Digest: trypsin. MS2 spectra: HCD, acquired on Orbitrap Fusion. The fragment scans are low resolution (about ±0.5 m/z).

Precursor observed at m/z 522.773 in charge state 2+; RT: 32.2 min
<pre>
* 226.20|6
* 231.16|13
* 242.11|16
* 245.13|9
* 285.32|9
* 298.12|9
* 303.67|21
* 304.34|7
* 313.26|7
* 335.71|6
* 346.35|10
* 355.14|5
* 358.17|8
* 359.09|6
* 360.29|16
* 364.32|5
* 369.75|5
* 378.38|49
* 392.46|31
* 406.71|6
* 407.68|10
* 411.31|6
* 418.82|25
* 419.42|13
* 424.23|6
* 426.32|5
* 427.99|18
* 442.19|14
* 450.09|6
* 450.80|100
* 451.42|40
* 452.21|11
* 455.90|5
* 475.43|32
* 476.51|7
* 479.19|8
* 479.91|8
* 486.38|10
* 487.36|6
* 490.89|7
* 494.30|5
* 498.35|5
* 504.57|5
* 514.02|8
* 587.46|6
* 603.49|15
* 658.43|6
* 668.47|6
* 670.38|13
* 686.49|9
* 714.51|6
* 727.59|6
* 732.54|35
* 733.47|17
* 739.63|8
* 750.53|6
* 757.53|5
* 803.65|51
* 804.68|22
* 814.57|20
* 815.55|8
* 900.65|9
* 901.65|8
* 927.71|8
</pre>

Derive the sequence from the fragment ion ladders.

For precursor m/z 522.773 and charge 2+: neutral mass 1043.531 Da.

Start at 19.018 (water plus a proton) and follow the y series from the C-terminus:
y2 231.16: +212.14 = a mass that would fit D + P, or L/I + V
y3 378.38: +147.22 = possibly F, or M(+15.99)
y4 475.43: +97.05 = P
y5 603.49: +128.06 = K/Q
y6 732.54: +129.05 = E
y7 803.65: +71.11 = A
y8 900.65: +97.00 = P
Delta (MH+ - last y): 143.89 = a mass that would fit G + S

b ladder from the N-terminus, baseline proton = 1.007:
b(n) 242.11: +241.10 = a mass that would fit K/Q + L/I
b(n) 313.26: +71.15 = A
b(n) 442.19: +128.93 = E
b(n) 814.57: +372.38 = possibly W + W
b(n) 927.71: +113.14 = L/I
From the final b ion to the full peptide (MH+, water subtracted): 98.82 = V

Putting the steps together: <143.89>PAE(K/Q)P<147.22>LV. This is not a full sequence. Each L may be isoleucine.

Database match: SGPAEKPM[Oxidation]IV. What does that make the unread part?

143.89 Da is SG, whose residues add up to 144.053.
147.22 Da is M[Oxidation], whose residues add up to 147.035.
Whole peptide: calculated 1043.532 Da, measured 1043.531.

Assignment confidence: 0.99
Identified fragments: 231.16 y2, 242.11 b3, 285.32 a4, 313.26 b4, 360.29 y3-H2O, 378.38 y3, 424.23 b5-H2O, 442.19 b5, 450.80 y8^2+, 475.43 y4, 476.51 y4 isotope, 514.02 parent-H2O^2+, 603.49 y5, 714.51 y6-H2O, 732.54 y6, 733.47 y6 isotope, 803.65 y7, 804.68 y7 isotope, 814.57 b8, 815.55 b8 isotope, 900.65 y8, 927.71 b9